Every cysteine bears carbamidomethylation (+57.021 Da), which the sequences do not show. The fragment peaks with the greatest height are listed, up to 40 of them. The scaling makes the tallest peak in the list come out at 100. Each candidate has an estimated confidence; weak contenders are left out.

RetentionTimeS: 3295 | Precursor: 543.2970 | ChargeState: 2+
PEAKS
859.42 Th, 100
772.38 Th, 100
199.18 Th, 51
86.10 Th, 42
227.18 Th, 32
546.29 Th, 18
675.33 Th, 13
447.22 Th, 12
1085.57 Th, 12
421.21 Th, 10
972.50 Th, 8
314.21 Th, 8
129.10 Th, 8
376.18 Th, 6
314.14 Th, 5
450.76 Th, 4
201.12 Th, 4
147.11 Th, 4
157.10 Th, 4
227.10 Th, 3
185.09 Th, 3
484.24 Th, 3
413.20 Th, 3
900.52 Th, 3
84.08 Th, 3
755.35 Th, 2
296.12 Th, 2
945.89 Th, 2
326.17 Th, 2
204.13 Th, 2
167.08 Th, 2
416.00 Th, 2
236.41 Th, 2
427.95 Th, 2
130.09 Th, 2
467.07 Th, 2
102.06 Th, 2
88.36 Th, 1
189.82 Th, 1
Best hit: LLSPEVANDK (very high)
Modified residues: none
Chemical formula: C47H80N12O17
Calculated mass: 1084.5764 Da
Error: +2.8 ppm
Bonds covered: 8 of 9
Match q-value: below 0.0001
Precursor neutral mass: 1084.579 Da
Residues the ladder does not order: N8-D9
Labelled peaks:
84.08: K-NH3 immonium
86.10: L/I immonium
102.06: E immonium
129.10: y(1)-H2O
130.09: y(1)-NH3
147.11: y(1)
157.10: internal SP-CO
167.08: internal SP-H2O
185.09: internal SP
199.18: a(2)
201.12: internal LS
227.10: internal PE
227.18: b(2)
296.12: internal SPE-H2O
314.14: internal SPE
314.21: b(3)
326.17: internal PEV
376.18: y(3)
413.20: internal SPEV
421.21: y(8)-H2O++
447.22: y(4)
546.29: y(5)
675.33: y(6)
772.38: y(7)
859.42: y(8)
972.50: y(9)

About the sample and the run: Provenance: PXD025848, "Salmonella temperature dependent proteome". Sample from Salmonella enterica subsp. enterica serovar Typhimurium str. 14028S. Recorded for this sample: strain: 14028s (NCTC 12023); genotype: wild type; material: whole cell lysate; treatment: growth temperature 20 °C; medium: LB medium. The protease here was trypsin. Spectra were acquired on Q Exactive.